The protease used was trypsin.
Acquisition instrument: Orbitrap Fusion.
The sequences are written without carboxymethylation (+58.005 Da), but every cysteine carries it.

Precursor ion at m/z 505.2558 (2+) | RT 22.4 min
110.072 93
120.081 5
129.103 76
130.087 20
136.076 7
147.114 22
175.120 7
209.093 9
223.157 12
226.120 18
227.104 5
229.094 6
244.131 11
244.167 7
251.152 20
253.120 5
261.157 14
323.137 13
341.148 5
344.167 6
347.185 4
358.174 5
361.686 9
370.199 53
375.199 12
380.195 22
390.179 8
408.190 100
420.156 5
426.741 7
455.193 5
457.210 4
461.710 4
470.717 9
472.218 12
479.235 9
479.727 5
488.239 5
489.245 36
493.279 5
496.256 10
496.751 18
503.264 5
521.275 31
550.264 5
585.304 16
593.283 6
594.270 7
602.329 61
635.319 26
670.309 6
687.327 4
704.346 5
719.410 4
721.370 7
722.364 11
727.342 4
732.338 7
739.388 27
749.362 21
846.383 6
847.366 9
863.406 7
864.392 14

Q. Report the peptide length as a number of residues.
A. Length: 8 residues.

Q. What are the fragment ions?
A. 147.114 (y1 +K); 261.157 (y2 +N); 375.199 (y3 +N); 489.245 (y4 +N); 602.329 (y5 +L); 739.388 (y6 +H); 370.199 (y6++); 426.741 (y7++ +L); 408.190 (b3 +(fo)-ELH); 521.275 (b4 +L); 635.319 (b5 +N); 749.362 (b6 +N); 863.406 (b7 +N); 129.103 (y1-H2O); 130.087 (y1-NH3); 244.131 (y2-NH3); 358.174 (y3-NH3); 472.218 (y4-NH3); 585.304 (y5-NH3); 722.364 (y6-NH3); 361.686 (y6-NH3++); 253.120 (b2-H2O); 390.179 (b3-H2O); 503.264 (b4-H2O); 732.338 (b6-NH3); 846.383 (b7-NH3); 380.195 (a3); 493.279 (a4); 721.370 (a6); 496.256 (p-H2O++); 496.751 (p-NH3++); 223.157 (int LH-CO); 229.094 (int NN); 251.152 (int LH); 110.072 (Imm-H)

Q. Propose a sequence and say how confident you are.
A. (fo)-ELHLNNNK - probable

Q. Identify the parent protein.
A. Decorin (DCN, Q9XSD9), residues 274 to 281 (other genes whose proteins hold it: 6).

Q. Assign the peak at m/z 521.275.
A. m/z: 521.275 | Ion: b4 | Description: the first 4 residues (ELHL), charge 1+

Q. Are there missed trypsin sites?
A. None.